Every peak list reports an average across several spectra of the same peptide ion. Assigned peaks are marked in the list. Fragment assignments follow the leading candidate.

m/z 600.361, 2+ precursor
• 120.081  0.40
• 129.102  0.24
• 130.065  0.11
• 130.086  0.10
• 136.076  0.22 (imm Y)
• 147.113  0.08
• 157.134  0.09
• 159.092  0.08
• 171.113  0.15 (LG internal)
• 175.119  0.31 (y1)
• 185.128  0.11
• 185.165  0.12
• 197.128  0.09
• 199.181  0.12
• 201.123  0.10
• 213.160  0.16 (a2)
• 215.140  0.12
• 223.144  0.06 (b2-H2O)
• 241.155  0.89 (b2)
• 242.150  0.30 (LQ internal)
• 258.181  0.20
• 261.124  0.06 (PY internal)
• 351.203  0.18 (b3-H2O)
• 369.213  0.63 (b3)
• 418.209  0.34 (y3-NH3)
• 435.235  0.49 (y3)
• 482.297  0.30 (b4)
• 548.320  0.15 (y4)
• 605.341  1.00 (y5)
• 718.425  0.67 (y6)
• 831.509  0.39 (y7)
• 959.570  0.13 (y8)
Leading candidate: [+27.9949]-VLQLLGLPYR
Match confidence: almost certain, 99%
Next best: nothing close
Molecular formula: C57H94N14O14
Explained intensity: 77%
Taxon: Escherichia coli
Order not shown by the fragments: V1-L2, P8-Y9

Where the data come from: The sample was prepared from Escherichia coli. The data were collected using HCD fragmentation.